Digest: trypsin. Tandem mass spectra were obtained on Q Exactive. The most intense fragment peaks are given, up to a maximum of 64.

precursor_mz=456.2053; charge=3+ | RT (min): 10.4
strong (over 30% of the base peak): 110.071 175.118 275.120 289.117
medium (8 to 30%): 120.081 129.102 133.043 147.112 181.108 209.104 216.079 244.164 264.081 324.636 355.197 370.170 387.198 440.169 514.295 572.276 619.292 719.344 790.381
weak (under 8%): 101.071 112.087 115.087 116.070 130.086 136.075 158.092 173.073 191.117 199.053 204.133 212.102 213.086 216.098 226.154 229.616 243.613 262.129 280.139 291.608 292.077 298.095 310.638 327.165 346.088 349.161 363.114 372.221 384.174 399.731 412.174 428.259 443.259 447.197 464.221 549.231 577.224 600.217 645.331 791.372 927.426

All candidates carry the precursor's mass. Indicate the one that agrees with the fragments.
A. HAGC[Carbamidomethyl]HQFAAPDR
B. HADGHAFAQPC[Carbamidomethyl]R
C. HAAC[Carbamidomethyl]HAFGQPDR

C. b and y ions that find a matching peak: 3 for A, 2 for B and 12 for C.

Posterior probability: 0.99
Peak labels:
101.071 immonium Q
110.071 immonium H
112.087 immonium R-17
120.081 immonium F
133.043 immonium C(cam)
158.092 y1-17
175.118 y1
181.108 a2
209.104 b2
213.086 internal PD
262.129 b3-18
280.139 b3
289.117 b5^2
298.095 internal C[Carbamidomethyl]H
324.636 b6^2
370.170 y3-17
387.198 y3
412.174 a4
440.169 b4
464.221 y8^2
549.231 a5
572.276 y5
577.224 b5
719.344 y6
790.381 y7